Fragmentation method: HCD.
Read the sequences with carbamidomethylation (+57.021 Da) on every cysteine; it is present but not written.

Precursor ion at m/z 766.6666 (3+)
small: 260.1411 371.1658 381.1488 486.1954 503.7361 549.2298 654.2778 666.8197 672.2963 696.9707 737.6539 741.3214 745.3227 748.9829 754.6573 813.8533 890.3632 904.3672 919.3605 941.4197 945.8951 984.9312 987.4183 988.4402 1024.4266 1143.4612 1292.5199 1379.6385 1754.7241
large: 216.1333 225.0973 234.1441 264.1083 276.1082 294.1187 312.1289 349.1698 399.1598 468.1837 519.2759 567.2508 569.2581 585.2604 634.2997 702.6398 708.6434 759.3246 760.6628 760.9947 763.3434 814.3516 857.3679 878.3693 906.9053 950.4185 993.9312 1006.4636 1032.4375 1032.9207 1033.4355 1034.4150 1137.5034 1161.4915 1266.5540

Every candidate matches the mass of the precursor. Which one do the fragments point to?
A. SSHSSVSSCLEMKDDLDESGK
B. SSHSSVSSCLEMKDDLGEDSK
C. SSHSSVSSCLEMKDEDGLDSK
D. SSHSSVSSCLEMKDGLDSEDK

Answer: C

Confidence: 0.99
Marked peaks: y2-H2O 216.1333, int SH 225.0973, y2 234.1441, y5²⁺ 260.1411, b3-H2O 294.1187, b3 312.1289, y3 349.1698, b8-H2O²⁺ 371.1658, b4-H2O 381.1488, b4 399.1598, b5-H2O 468.1837, b5 486.1954, y9²⁺ 503.7361, y5 519.2759, b6-H2O 567.2508, y10²⁺ 569.2581, b6 585.2604, y6 634.2997, b7-H2O 654.2778, b7 672.2963, y19³⁺ 708.6434, y20³⁺ 737.6539, b8-H2O 741.3214, y7-H2O 745.3227, b8 759.3246, prec-H2O³⁺ 760.6628, prec-NH3³⁺ 760.9947, y7 763.3434, y14²⁺ 813.8533, y14²⁺+i 814.3516, y15²⁺ 857.3679, y8 878.3693, b16²⁺ 890.3632, y16²⁺ 906.9053, b9 919.3605, y17-H2O²⁺ 941.4197, y17²⁺ 950.4185, y18-H2O²⁺ 984.9312, y9-H2O 988.4402, y18²⁺ 993.9312, y9 1006.4636, b19-NH3²⁺ 1024.4266, b10 1032.4375, b19²⁺ 1032.9207, y10 1137.5034, b11-H2O 1143.4612, b11 1161.4915, y11 1266.5540, b12 1292.5199, y12 1379.6385